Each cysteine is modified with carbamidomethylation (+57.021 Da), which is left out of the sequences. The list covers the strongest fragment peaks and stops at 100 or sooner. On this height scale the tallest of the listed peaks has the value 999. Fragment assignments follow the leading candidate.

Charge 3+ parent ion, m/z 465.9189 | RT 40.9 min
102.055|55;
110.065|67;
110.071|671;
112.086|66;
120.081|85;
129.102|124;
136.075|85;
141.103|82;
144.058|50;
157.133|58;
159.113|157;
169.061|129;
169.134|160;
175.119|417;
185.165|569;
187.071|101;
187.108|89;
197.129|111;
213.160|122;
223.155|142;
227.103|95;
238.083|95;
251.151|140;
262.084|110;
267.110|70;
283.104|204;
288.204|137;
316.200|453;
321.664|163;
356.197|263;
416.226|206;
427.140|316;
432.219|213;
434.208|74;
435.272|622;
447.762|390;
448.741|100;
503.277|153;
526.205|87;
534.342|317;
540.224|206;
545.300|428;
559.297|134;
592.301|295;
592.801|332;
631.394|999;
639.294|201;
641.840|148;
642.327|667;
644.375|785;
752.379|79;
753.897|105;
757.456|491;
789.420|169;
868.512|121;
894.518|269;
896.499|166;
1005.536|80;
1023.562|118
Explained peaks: {"y1+ +R": 175.119, "y3+ +QE": 432.219, "y4+ +I": 545.300, "y5+ +V": 644.375, "y6+ +L": 757.456, "y7+ +H": 894.518, "y7++": 447.762, "y8+ +E": 1023.562, "y9++ +C": 592.301, "y10++ +V": 641.840, "b2+ +LV": 213.160, "b5+ +CEH": 639.294, "b6+ +L": 752.379, "y8-H2O++": 503.277, "a2+": 185.165, "HL-CO internal": 223.155, "HL internal": 251.151, "EH internal": 267.110, "CEH internal": 427.140, "VCEH internal": 526.205, "CEHL internal": 540.224, "imm. E": 102.055, "imm. H": 110.071, "imm. R-NH3": 112.086, "y9++ M+1": 592.801}
Possible identities: {"LVCEHLVIQER": "very high"}
Theoretical neutral mass: 1394.7340 Da; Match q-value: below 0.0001; Protein match: Dynein heavy chain, cytoplasmic (TGME49_294550, S8FCG7); Residues: 503-513; Neutral mass: 1394.735 Da; Order not shown by the fragments: Q9-E10

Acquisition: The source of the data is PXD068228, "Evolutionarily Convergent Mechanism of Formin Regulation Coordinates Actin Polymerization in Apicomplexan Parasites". The sample material stems from Toxoplasma gondii ME49. The study asks how formin 1 (FRM1) in Toxoplasma gondii is positioned at the parasite apex and regulated during the switch from intracellular replication to motility. Proteins bound to beads, likely co-purifying with FRM1, were identified by mass spectrometry; this revealed a complex with a protein methyltransferase. Sample conditions: strain: ME49; extract: in-gel tryptic digest. Proteolytic enzyme: trypsin. MS instrument: Orbitrap Eclipse.